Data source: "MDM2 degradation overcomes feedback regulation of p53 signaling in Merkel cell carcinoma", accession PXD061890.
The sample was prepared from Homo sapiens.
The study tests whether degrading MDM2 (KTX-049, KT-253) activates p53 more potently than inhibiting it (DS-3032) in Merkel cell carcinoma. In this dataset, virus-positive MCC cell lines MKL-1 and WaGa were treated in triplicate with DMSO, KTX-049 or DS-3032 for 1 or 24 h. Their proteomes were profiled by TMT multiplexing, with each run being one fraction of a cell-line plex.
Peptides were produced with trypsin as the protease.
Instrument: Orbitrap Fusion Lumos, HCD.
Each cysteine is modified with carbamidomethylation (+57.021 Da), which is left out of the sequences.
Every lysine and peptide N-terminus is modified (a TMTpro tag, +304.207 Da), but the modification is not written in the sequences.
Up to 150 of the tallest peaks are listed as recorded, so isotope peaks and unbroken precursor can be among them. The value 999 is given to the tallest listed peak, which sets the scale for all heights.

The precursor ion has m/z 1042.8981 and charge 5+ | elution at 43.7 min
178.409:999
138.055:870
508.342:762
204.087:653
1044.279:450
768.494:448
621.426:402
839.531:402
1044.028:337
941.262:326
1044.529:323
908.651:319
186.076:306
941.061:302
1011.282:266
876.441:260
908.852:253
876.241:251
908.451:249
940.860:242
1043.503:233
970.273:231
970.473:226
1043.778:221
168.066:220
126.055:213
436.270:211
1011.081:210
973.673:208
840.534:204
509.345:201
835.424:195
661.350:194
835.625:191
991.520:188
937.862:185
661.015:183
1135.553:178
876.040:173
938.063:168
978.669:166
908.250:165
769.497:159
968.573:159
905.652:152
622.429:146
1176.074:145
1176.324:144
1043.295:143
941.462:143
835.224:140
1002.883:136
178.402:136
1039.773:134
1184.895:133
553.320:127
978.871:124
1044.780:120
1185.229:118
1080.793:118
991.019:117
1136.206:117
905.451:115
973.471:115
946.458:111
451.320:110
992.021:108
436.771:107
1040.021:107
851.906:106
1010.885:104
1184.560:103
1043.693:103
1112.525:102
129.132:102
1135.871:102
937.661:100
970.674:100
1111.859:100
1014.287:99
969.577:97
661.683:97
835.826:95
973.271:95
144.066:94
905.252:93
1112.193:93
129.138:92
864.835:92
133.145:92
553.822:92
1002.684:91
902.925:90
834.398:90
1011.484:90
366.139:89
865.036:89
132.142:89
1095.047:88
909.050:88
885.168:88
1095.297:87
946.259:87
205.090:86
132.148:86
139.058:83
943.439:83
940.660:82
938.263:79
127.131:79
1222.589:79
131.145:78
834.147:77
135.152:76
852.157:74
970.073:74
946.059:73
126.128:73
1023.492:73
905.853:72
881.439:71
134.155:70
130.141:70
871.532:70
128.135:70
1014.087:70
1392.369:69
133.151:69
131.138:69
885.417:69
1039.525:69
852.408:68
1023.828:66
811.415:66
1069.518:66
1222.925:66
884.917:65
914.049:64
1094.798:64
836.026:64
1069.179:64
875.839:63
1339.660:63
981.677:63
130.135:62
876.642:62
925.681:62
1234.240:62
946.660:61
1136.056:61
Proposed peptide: none found
Neutral mass: 5209.454 Da